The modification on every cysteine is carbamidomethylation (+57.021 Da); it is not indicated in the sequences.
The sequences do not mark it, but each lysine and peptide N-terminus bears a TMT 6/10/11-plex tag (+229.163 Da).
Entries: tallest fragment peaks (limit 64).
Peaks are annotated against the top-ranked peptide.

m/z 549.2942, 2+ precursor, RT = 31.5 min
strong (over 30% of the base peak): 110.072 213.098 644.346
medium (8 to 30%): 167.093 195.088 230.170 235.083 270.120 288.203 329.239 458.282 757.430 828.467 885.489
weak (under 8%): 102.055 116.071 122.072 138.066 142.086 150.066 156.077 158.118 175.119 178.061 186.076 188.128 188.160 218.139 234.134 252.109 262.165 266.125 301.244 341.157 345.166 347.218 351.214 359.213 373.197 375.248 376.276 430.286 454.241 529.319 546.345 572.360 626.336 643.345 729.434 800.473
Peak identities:
110.072: immonium H
644.346: b4
213.098: y2
195.088: y2-H2O
230.170: cleaved tag
757.430: b5
885.489: b7
828.467: b6
458.282: b2
329.239: b1
270.120: y3
301.244: a1
529.319: b3
729.434: a5
454.241: y5
341.157: y4
430.286: a2
800.473: a6
626.336: b4-H2O
266.125: internal AGH
252.109: y3-H2O
102.055: immonium E
Ranked matches:
- VEADLAGHG (confidence 90%)
- VEADIAGHG (confidence 5%)
PTMs: only the fixed ones | Elemental formula: C44[13C]4H77N12[15N]O16 | Precursor error: +2.1 ppm | Intensity explained: 77% | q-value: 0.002 | Specificity: one end was not made by the enzyme | Order taken from the database: H8-G9

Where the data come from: The sample was sourced from Mus musculus. Sample conditions: strain: C57BL/6 background; material: tibialis anterior muscle; health: mixed: healthy and Duchenne muscular dystrophy models; time: 16 weeks of age; multiplexed genotypes: wild type, mdx, mdx52 (3 mice each); fraction: IEF fraction 32. Protease for the digest: trypsin. The measurements used Q Exactive as the mass spectrometer and HCD for fragmentation.